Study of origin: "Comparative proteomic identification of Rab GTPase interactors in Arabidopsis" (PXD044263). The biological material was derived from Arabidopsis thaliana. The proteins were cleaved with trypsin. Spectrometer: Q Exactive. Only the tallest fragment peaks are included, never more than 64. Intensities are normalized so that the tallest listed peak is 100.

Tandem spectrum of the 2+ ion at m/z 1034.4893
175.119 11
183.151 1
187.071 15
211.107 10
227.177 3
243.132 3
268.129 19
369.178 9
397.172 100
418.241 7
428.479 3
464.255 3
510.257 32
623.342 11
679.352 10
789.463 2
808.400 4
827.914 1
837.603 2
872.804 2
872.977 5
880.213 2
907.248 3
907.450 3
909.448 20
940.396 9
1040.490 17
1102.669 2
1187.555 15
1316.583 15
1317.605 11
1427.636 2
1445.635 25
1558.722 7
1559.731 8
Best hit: LN[Ammonia-loss]GELLEEFMTENFTAAR [medium, 75%]; else another sequence or form [very low, 25%]
Precursor neutral mass: 2066.964 Da
Fragment assignments: y1+ at 175.119; internal GE at 187.071; b2+ at 211.107; internal LL at 227.177; internal EL at 243.132; b3+ at 268.129; a4+ at 369.178; b4+ at 397.172; y4+ at 418.241; b5+ at 510.257; b6+ at 623.342; y6+ at 679.352; y7+ at 808.400; y8+ at 909.448; y9+ at 1040.490; y10+ at 1187.555; y11+ at 1316.583; y12-H2O+ at 1427.636; y12+ at 1445.635; y13+ at 1558.722; y13+ 13C at 1559.731